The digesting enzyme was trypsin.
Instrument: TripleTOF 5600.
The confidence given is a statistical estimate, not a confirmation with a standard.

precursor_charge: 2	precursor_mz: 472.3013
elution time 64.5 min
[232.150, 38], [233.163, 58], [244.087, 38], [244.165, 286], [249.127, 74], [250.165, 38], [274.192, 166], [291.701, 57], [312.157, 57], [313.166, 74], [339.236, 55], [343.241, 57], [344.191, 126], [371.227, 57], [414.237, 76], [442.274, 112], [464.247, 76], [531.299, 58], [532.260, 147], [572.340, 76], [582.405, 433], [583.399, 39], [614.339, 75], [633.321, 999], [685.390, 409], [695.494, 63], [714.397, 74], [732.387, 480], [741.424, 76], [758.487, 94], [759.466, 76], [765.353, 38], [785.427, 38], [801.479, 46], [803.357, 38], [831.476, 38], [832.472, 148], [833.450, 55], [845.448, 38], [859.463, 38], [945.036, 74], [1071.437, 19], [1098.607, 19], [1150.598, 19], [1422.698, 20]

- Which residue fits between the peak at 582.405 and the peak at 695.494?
  Measured gap 113.089 versus residue mass 113.084: a match to leucine or isoleucine (L/I).

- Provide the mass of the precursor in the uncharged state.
  With 1.00728 as the proton mass, (m/z − 1.00728) × 2 = 942.588 Da.

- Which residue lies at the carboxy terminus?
  K = lysine.

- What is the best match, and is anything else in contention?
  FTIPIKPK, 95%

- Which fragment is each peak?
  244.165: y2, 582.405: y5, 291.701: y5^2+, 695.494: y6, 249.127: b2, 572.340: b5, 344.191: b3-H2O

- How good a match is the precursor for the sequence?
  A theoretical m/z of 472.3024 puts the error at -2.3 ppm.

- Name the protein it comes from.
  At2g25510/F13B15.17 (Q9SKJ8), residues 42 to 49 (other genes whose proteins hold it: 1).

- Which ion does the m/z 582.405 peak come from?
  The ion y5 gives the peak at m/z 582.405; it corresponds to the last 5 residues (PIKPK), charge 1+.